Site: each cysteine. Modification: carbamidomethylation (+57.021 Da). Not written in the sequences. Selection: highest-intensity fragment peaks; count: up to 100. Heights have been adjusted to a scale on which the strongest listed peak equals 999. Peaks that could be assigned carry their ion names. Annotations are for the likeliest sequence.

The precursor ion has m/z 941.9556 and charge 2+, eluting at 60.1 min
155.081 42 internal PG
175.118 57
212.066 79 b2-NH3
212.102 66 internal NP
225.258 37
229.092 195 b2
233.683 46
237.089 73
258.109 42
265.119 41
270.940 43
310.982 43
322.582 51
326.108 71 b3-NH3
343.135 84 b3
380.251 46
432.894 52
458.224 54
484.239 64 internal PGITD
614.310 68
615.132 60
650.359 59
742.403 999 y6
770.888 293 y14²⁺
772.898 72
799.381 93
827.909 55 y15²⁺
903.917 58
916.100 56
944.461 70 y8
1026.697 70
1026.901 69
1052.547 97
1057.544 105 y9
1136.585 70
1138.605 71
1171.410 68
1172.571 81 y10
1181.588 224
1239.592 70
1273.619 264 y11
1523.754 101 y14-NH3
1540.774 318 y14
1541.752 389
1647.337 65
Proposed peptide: NNNPGITDLSDPNRPMK
Posterior probability: 0.90
Next best: none in contention
Modified residues: none
Elemental formula: C77H127N25O28S
Matched intensity: 56%
Bonds covered: 7 of 16
Measured neutral mass: 1881.897 Da

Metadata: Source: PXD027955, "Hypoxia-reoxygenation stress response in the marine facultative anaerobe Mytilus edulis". The sample was obtained from Mytilus edulis. Enzyme: trypsin. The peptides were measured on Q Exactive.